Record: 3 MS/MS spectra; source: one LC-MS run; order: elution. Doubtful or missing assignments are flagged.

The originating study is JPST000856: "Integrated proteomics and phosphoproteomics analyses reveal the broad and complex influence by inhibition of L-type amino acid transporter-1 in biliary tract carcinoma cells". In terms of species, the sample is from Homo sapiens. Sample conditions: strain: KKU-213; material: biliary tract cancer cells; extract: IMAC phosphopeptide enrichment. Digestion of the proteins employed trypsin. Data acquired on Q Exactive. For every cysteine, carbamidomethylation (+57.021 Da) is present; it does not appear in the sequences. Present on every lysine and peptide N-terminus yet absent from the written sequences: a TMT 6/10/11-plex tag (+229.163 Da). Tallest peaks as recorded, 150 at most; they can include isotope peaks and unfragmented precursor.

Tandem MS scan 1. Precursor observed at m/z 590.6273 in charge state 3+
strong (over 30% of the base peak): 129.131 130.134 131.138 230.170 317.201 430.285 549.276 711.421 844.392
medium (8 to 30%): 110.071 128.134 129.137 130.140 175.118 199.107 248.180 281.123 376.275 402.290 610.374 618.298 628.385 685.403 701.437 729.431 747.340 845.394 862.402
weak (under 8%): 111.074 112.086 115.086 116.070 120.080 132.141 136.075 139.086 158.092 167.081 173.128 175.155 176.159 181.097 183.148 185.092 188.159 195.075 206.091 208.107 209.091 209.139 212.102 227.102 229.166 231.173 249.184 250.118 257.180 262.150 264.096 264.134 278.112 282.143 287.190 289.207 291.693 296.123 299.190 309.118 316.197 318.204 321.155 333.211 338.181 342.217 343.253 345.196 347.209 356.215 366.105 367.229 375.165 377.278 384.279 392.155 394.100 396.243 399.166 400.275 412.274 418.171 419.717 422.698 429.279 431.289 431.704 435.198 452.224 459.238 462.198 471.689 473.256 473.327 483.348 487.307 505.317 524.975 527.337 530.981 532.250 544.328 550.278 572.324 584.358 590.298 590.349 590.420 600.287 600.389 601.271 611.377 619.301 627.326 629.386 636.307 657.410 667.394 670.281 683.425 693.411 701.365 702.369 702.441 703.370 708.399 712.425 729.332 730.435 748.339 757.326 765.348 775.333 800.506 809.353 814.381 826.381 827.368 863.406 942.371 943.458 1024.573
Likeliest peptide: SLPTTVPES(ph)PNYR
Estimated probability: 0.99
Chemical formula: C72[13C]4H122N18[15N]O27P; Error: +0.1 ppm; Matched intensity: 70%; Cleavages seen: 10 of 12; Neutral mass: 1768.860 Da
Peaks accounted for: 112.086 [immonium R-NH3] | 128.134 [reporter] | 129.131 [reporter] | 129.137 [reporter] | 130.134 [reporter] | 130.140 [reporter] | 131.138 [reporter] | 132.141 [reporter 13C] | 136.075 [immonium Y] | 158.092 [y1-NH3] | 175.118 [y1] | 181.097 [internal-PT-H2O] | 199.107 [internal-PT] | 209.091 [internal-PE-H2O] | 212.102 [internal-PN] | 227.102 [internal-PE] | 230.170 [intact tag] | 231.173 [intact tag 13C] | 250.118 [internal-NY-CO] | 278.112 [internal-NY] | 289.207 [a1] | 317.201 [b1] | 318.204 [b1 13C] | 321.155 [y2-NH3] | 338.181 [y2] | 375.165 [internal-PNY] | 394.100 [internal-PES(ph)] | 402.290 [a2] | 412.274 [b2-H2O] | 422.698 [y7-H3PO4^2+] | 430.285 [b2] | 431.289 [b2 13C] | 435.198 [y3-NH3] | 452.224 [y3] | 471.689 [y7^2+] | 527.337 [b3] | 532.250 [y4-NH3] | 549.276 [y4] | 550.278 [y4 13C] | 600.389 [a4] | 610.374 [b4-H2O] | 611.377 [b4-H2O 13C] | 618.298 [y5-H3PO4] | 619.301 [y5-H3PO4 13C] | 628.385 [b4] | 629.386 [b4 13C] | 701.437 [a5] | 702.441 [a5 13C] | 711.421 [b5-H2O] | 712.425 [b5-H2O 13C] | 729.431 [b5] | 730.435 [b5 13C] | 747.340 [y6-H3PO4] | 748.339 [y6-H3PO4 13C] | 844.392 [y7-H3PO4] | 845.394 [y7-H3PO4 13C] | 942.371 [y7] | 943.458 [y8-H3PO4]

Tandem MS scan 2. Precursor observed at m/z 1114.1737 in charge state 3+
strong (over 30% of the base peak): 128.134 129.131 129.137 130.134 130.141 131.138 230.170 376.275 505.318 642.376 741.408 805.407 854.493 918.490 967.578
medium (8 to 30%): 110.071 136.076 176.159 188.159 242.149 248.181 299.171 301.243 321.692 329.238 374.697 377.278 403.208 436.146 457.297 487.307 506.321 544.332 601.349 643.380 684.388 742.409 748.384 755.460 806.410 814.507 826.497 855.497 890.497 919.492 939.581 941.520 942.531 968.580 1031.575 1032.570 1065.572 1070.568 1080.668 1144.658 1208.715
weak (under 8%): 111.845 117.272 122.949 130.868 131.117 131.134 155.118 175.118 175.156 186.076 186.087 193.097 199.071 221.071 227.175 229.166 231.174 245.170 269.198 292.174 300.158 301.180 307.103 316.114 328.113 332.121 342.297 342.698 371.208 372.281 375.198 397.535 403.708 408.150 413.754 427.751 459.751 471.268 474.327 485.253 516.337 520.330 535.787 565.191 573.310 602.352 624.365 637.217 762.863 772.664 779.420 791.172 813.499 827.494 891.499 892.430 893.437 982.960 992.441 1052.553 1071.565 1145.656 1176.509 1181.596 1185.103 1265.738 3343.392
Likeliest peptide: VQSGM(ox)GLILQGY(ph)ES(ph)GSEEEGEIHEK
Estimated probability: 0.45
Alternative assignments: VQSGM(ox)GLILQGYES(ph)GS(ph)EEEGEIHEK [0.25]; VQSGM(ox)GLILQGY(ph)ESGS(ph)EEEGEIHEK [0.25]
Same sequence; the site is what is uncertain.
Neutral mass: 3339.499 Da
Peaks accounted for (top candidate): 110.071 [immonium H] | 128.134 [reporter] | 129.131 [reporter] | 129.137 [reporter] | 130.134 [reporter] | 130.141 [reporter] | 131.134 [reporter] | 131.138 [reporter] | 136.076 [immonium Y] | 186.087 [internal-QG] | 227.175 [internal-LI] | 230.170 [intact tag] | 231.174 [intact tag 13C] | 242.149 [internal-LQ] | 299.171 [internal-LQG] | 300.158 [internal-GEI] | 301.243 [a1] | 316.114 [internal-EEG] | 321.692 [y3^2+] | 329.238 [b1] | 376.275 [y1] | 377.278 [y1 13C] | 457.297 [b2] | 471.268 [y6^2+] | 487.307 [y2-H2O] | 505.318 [y2] | 506.321 [y2 13C] | 516.337 [a3] | 535.787 [y7^2+] | 544.332 [b3] | 601.349 [b4] | 602.352 [b4 13C] | 624.365 [y3-H2O] | 642.376 [y3] | 643.380 [y3 13C] | 684.388 [b5-CH4SO] | 741.408 [b6-CH4SO] | 742.409 [b6-CH4SO 13C] | 748.384 [b5] | 755.460 [y4] | 805.407 [b6] | 806.410 [b6 13C] | 854.493 [b7-CH4SO] | 855.497 [b7-CH4SO 13C] | 890.497 [a7] | 891.499 [a7 13C] | 918.490 [b7] | 919.492 [b7 13C] | 941.520 [y6] | 942.531 [y6 13C] | 967.578 [b8-CH4SO] | 968.580 [b8-CH4SO 13C] | 1031.575 [b8] | 1032.570 [b8 13C] | 1052.553 [y7-H2O] | 1070.568 [y7] | 1071.565 [y7 13C] | 1144.658 [b9] | 1145.656 [b9 13C] | 1181.596 [y8-H2O] | 1208.715 [b10-CH4SO] | 1265.738 [b11-CH4SO]

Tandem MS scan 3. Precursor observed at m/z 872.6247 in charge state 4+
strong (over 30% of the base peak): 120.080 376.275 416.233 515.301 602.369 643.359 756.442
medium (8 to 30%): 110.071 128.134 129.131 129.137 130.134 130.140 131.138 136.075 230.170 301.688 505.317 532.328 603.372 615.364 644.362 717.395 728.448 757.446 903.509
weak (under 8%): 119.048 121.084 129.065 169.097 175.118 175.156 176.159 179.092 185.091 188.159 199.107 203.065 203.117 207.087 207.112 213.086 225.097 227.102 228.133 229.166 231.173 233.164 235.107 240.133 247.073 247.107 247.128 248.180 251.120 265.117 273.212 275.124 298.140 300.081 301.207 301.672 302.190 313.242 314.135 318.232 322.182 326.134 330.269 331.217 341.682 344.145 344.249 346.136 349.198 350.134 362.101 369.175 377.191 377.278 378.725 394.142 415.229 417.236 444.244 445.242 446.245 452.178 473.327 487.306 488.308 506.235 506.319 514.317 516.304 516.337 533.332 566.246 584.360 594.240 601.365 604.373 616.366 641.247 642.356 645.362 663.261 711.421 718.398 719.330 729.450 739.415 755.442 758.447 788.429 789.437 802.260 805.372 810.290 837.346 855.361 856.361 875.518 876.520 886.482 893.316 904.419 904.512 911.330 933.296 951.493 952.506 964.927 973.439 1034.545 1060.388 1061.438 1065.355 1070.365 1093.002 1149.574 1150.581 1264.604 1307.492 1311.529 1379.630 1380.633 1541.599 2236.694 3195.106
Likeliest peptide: ADVQLFMDDDS(ph)YSHHS(ph)GLEYADPEK
Estimated probability: 0.20
Alternative assignments: ADVQLFMDDDSY(ph)SHHS(ph)GLEYADPEK [0.20]; ADVQLFMDDDSYS(ph)HHS(ph)GLEYADPEK [0.15]; ADVQLFMDDDS(ph)YS(ph)HHSGLEYADPEK [0.15]; something else [0.30]
Same sequence; the site is what is uncertain.
Neutral mass: 3486.470 Da
Peaks accounted for (top candidate): 110.071 [immonium H] | 120.080 [immonium F] | 121.084 [immonium F 13C] | 128.134 [reporter] | 129.131 [reporter] | 129.137 [reporter] | 130.134 [reporter] | 130.140 [reporter] | 131.138 [reporter] | 136.075 [immonium Y] | 185.091 [internal-DP-CO] | 199.107 [internal-PE-CO] | 207.087 [internal-SH-H2O] | 207.112 [internal-YA-CO] | 213.086 [internal-DP] | 225.097 [internal-SH] | 227.102 [internal-PE] | 228.133 [internal-VQ] | 230.170 [intact tag] | 231.173 [intact tag 13C] | 235.107 [internal-YA] | 247.073 [internal-MD] | 247.128 [internal-HH-CO] | 273.212 [a1] | 275.124 [internal-HH] | 301.207 [b1] | 301.688 [y3^2+] | 302.190 [y3^2+ 13C] | 350.134 [internal-YAD] | 362.101 [internal-MDD] | 376.275 [y1] | 377.278 [y1 13C] | 394.142 [internal-FMD] | 416.233 [b2] | 417.236 [b2 13C] | 487.306 [a3] | 488.308 [a3 13C] | 505.317 [y2] | 506.319 [y2 13C] | 515.301 [b3] | 516.304 [b3 13C] | 584.360 [y3-H2O] | 602.369 [y3] | 603.372 [y3 13C] | 604.373 [y3 13C2] | 615.364 [a4] | 616.366 [a4 13C] | 643.359 [b4] | 644.362 [b4 13C] | 645.362 [b4 13C2] | 717.395 [y4] | 718.398 [y4 13C] | 728.448 [a5] | 729.450 [a5 13C] | 739.415 [b5-NH3] | 756.442 [b5] | 757.446 [b5 13C] | 758.447 [b5 13C2] | 788.429 [y5] | 789.437 [y5 13C] | 875.518 [a6] | 876.520 [a6 13C] | 886.482 [b6-NH3] | 903.509 [b6] | 904.512 [b6 13C] | 951.493 [y6] | 1034.545 [b7] | 1149.574 [b8] | 1150.581 [b8 13C] | 1264.604 [b9] | 1379.630 [b10] | 1380.633 [b10 13C]